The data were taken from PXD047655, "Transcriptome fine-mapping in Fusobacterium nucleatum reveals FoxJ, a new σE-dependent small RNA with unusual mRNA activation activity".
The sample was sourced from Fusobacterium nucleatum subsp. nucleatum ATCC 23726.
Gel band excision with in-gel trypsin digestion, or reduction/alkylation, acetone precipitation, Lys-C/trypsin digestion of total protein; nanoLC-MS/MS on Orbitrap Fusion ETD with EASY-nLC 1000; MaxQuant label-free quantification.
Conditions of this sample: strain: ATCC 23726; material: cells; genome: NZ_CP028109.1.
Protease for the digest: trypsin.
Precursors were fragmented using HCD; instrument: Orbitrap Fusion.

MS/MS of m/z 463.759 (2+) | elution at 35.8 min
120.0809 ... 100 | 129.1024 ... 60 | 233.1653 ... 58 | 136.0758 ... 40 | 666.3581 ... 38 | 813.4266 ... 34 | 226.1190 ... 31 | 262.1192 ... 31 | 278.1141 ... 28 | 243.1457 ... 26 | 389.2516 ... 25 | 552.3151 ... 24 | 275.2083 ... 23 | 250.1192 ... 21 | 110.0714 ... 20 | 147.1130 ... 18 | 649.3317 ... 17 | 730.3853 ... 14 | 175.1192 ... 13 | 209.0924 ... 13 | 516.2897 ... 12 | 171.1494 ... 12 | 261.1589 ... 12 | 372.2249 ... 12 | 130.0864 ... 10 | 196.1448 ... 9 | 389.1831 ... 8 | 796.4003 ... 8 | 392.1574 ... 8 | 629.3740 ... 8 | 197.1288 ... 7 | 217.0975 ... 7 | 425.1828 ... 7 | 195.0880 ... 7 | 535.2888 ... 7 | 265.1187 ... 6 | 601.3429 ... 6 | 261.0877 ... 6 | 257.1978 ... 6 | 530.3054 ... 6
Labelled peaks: {"120.0809": "imm(F)", "129.1024": "y1-H2O", "130.0864": "y1-NH3", "136.0758": "imm(Y)", "147.1130": "y1", "233.1653": "a2", "243.1457": "int(NK)", "250.1192": "int(NY-CO)", "257.1978": "y2-H2O", "261.1589": "b2", "262.1192": "int(FN)", "275.2083": "y2", "278.1141": "int(NY)", "372.2249": "y3-NH3", "389.2516": "y3", "392.1574": "int(NYN)", "425.1828": "int(FNY)", "535.2888": "y4-NH3", "552.3151": "y4", "649.3317": "y5-NH3", "666.3581": "y5", "796.4003": "y6-NH3", "813.4266": "y6"}
Top hit: IFNYNKK
Match confidence: 99%
Competing matches: nothing close
Mods: none
Calculated monoisotopic mass: 925.5022 Da
Explained intensity: 77%
Backbone bonds with an ion: 6 of 6
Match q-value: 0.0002
From protein: Metal-dependent carboxypeptidase (taq, D5RE17)
Location: 131-137
Species: Fusobacterium nucleatum